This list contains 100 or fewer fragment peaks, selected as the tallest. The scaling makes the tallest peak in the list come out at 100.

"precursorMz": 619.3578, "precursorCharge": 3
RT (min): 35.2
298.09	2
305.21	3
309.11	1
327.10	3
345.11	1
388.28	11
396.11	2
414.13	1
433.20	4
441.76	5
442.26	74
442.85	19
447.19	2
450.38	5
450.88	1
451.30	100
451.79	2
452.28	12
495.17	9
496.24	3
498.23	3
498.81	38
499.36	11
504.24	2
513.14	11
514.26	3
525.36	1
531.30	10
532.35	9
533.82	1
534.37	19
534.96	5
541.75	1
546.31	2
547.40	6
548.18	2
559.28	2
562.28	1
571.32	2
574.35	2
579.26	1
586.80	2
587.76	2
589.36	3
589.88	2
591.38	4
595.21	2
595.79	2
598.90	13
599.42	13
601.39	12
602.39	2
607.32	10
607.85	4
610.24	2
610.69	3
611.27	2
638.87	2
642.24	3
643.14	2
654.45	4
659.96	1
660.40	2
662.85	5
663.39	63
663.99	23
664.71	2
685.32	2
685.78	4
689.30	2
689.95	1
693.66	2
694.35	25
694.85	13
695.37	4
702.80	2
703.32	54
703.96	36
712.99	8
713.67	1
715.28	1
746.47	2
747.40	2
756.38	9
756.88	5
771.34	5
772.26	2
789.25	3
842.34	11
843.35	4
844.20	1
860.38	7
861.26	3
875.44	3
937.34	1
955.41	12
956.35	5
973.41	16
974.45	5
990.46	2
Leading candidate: ESQSVEEALK(tmtpro)K(tmtpro) (99%)
Chemical formula: C68[13C]14H140N16[15N]4O27; Monoisotopic mass: 1855.0548 Da; Share of listed intensity explained: 59%; From protein: GMP synthase [glutamine-hydrolyzing] (GMPS, P49915); Organism: Homo sapiens
Annotated peaks:
  327.10 b(3)-H2O
  442.26 y(2)++
  451.30 y(1)
  498.81 y(3)++ or y(8)-H2O+++
  513.14 b(5)-H2O
  514.26 b(5)-H2O M+1
  531.30 b(5)
  534.37 y(4)++
  598.90 y(5)++
  660.40 b(6)
  663.39 y(6)++
  694.35 b(10)-H2O++
  703.32 b(10)++
  712.99 y(7)++
  756.38 y(8)++
  789.25 b(7)
  842.34 b(8)-H2O
  860.38 b(8)
  861.26 b(8) M+1
  955.41 b(9)-H2O
  956.35 b(9)-H2O M+1
  973.41 b(9)
  974.45 b(9) M+1

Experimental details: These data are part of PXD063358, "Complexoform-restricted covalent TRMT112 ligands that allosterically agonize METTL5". Species of origin: Homo sapiens. Chemical proteomic (activity-based protein profiling) study of bicyclopyrrolidine acrylamide stereoprobes to find proteins they engage stereoselectively in human cancer cells, leading to a TRMT112 ligand that acts only in the METTL5 complex. These runs are fractions of one TMT multiplex from protein-directed ABPP in Ramos cells pretreated with non-alkyne competitors or DMSO and then with stereomatched alkyne probes. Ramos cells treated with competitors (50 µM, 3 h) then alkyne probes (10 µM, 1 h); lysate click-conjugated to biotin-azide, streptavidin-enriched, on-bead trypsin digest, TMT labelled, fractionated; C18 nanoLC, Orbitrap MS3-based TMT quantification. Sample conditions: strain: Ramos; material: cells; extract: streptavidin enrichment of probe-labelled proteins (protein-directed ABPP); method: TMT multiplex, MS3, Orbitrap; multiplexed conditions: DMSO or competitors FWG-1A, FWG-1B, FWG-2A, FWG-2B (50 µM, 3 h) followed by alkyne probes FWG-3A, FWG-3B, FWG-4A, FWG-4B (10 µM, 1 h); fraction: 05. The protease used was trypsin. The technique used to fragment the peptides was CID. Low-resolution MS/MS; allow 0.5 m/z on fragment masses.